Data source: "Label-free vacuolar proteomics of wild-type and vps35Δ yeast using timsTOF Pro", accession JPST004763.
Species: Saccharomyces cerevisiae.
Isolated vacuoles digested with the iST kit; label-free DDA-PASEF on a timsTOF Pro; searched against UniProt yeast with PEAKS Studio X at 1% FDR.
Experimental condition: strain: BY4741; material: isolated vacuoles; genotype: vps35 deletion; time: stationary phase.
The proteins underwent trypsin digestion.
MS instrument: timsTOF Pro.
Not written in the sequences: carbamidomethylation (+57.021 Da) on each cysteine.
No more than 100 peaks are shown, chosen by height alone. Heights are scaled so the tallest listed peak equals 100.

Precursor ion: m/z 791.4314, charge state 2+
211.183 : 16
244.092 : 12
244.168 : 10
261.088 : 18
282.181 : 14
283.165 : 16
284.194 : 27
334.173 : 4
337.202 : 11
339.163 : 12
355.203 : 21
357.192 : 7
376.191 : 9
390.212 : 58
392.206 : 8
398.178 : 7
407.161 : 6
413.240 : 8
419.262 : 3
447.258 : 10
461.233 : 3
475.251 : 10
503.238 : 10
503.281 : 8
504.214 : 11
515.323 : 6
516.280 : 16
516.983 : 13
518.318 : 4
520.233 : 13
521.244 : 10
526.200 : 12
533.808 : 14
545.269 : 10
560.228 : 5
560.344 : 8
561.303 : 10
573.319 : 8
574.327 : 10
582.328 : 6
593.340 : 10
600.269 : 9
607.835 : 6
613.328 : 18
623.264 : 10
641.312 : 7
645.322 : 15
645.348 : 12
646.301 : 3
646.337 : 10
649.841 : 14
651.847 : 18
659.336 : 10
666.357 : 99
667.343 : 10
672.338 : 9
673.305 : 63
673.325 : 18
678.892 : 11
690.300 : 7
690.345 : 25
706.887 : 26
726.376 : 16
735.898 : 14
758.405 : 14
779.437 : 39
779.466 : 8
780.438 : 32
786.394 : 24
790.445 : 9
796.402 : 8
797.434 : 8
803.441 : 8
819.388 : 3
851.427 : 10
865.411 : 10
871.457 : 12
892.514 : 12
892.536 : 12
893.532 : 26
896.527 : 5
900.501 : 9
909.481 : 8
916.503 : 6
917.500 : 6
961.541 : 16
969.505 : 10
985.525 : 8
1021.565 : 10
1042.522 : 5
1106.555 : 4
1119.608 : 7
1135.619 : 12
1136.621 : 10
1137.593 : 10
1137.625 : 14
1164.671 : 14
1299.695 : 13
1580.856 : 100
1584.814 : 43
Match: LGLYNELIYLWGK (90%)
Modified residues: none; Chemical formula: C78H116N16O19; Calculated monoisotopic mass: 1580.8603 Da; Precursor error: -7.6 ppm; Protein match: Vacuolar protein sorting-associated protein 41 (VPS41, P38959); Taxon: Saccharomyces cerevisiae; Residues the ladder does not order: L1-L3, Y9-L10, W11-K13
Fragment annotation:
390.212	y3
666.357	y5
779.437	y6
892.536	y7
1021.565	y8
1135.619	y9
649.841	y10^2
284.194	b3
447.258	b4
561.303	b5
690.345	b6
803.441	b7
916.503	b8
726.376	y12-NH3^2
672.338	b6-H2O
673.325	b6-NH3
786.394	b7-NH3
419.262	a4
334.173	internal GLY
357.192	internal LWG
780.438	y6+i
917.500	b8+i
1136.621	y9+i
1137.625	y9+2i